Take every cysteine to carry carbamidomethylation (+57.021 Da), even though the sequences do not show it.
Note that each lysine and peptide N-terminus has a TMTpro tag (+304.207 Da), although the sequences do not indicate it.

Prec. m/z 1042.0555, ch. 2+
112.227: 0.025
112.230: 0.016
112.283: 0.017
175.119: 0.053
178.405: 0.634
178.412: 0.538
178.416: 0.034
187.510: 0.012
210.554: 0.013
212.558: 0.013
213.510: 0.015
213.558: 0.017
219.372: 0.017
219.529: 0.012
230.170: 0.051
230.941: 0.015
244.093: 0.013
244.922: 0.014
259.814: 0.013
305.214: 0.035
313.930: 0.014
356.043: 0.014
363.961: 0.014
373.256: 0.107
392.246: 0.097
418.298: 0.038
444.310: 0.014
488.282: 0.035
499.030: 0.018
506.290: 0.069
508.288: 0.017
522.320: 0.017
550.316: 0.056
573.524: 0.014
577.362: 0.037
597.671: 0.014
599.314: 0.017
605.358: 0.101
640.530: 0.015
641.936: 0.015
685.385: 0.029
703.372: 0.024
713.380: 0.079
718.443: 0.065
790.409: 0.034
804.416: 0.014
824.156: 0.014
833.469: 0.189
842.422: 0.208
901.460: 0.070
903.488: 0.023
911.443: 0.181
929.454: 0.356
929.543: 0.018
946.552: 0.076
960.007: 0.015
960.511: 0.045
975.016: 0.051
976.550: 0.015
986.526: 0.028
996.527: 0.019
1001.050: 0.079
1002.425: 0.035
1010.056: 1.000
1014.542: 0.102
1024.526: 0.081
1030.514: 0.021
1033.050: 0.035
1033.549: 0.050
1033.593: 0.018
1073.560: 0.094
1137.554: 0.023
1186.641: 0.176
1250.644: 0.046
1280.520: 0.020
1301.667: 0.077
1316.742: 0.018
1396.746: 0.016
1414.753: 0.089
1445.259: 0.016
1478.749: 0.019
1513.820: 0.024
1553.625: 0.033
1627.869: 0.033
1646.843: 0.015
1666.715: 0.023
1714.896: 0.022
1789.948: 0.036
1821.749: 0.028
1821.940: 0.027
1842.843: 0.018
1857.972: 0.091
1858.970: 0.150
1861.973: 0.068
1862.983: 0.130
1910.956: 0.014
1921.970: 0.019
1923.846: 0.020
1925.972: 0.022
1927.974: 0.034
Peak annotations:
175.119	y1+ +R
373.256	y3+ +VV
488.282	y4+ +D
703.372	y6+ +SQ
790.409	y7+ +S
903.488	y8+ +L
1137.554	y10+ +SM[Oxidation]
1250.644	y11+ +I
1478.749	y13+ +LD
392.246	b1+ +S
506.290	b2+ +N
605.358	b3+ +V
718.443	b4+ +L
833.469	b5+ +D
946.552	b6+ +I
1033.593	b7+ +S
599.314	y5-NH3+
986.526	y9-CH4SO+
1073.560	y10-CH4SO+
1186.641	y11-CH4SO+
1301.667	y12-CH4SO+
1414.753	y13-CH4SO+
1513.820	y14-CH4SO+
1627.869	y15-CH4SO+
1316.742	b10-CH4SO+
577.362	a3+
1010.056	precursor-CH4SO++
1033.050	precursor-H2O++
1033.549	precursor-NH3++
305.214	whole tag
Suggested sequence: SNVLDISM[Oxidation]LSSQDVVR
Assignment confidence: 0.99
Chemical formula: C81[13C]7H152N22[15N]2O31S
Mass error: +0.6 ppm
Explained intensity: 40%
Bonds covered: 13 of 15
Source protein: Mediator of RNA polymerase II transcription subunit 13-like (MED13L, Q71F56)
Organism: Homo sapiens
Specificity: one end was not made by the enzyme
Order not shown by the fragments: S11-Q12

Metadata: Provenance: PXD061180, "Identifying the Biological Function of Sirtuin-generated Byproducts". Taxonomy: Homo sapiens. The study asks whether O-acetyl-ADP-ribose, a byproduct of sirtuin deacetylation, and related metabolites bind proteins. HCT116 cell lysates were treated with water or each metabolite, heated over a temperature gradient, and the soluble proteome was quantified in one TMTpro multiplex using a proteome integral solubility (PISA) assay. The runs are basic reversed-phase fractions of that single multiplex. Experimental condition: strain: HCT116; material: cell lysate; extract: soluble fraction after 48-58 °C heat gradient; multiplexed treatments: water control, O-acetyl-ADP-ribose, ADP-ribose, nicotinamide, NAD, AMP (1 mM each). The sample was digested using trypsin. The fragmentation method was HCD, and the measurements were made on Orbitrap Fusion Lumos.